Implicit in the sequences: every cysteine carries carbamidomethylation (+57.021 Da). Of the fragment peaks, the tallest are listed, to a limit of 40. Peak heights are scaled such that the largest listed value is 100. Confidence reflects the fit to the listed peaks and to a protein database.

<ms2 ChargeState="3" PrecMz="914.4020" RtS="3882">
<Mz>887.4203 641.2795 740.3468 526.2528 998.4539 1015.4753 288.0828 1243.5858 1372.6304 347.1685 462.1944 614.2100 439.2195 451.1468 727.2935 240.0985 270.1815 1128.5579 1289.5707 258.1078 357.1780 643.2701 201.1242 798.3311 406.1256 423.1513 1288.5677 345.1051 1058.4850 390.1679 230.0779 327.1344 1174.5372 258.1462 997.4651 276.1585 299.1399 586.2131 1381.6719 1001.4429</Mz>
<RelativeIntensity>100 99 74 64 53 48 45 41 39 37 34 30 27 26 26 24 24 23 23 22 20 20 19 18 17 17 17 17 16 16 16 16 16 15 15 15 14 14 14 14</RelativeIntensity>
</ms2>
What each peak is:
y2+ 276.1585
y3+ 439.2195
y4+ 526.2528
y5+ 641.2795
y6+ 740.3468
y7+ 887.4203
y8+ 1015.4753
y9+ 1128.5579
y10+ 1243.5858
y11+ 1372.6304
b3+ 288.0828
b4+ 451.1468
b5+ 614.2100
b6+ 727.2935
b7+ 798.3311
y2-H2O+ 258.1462
y8-H2O+ 997.4651
y8-NH3+ 998.4539
a4+ 423.1513
a5+ 586.2131
internal ND 230.0779
internal YY-CO 299.1399
internal YY 327.1344
internal NDD 345.1051
internal NIE 357.1780
Likeliest peptide: N[Deamidated]GDYYLANDDNIEDIQFVDSYEK
Posterior probability: 0.95
PTMs: deamidation on N1; Molecular formula: C120H169N27O47; Monoisotopic mass: 2740.1664 Da; Error: +6.5 ppm; Intensity explained: 74%; Cleavages seen: 15 of 22; Residues whose order the peaks leave open: N1-D3, N8-I12, E22-K23

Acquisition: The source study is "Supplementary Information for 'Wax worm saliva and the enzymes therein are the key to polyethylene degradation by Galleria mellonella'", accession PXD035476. Sample source (organism): Galleria mellonella. Conditions of this sample: material: saliva; time: larva; medium: beeswax. Protein digestion was performed with trypsin. Data were collected on Q Exactive HF.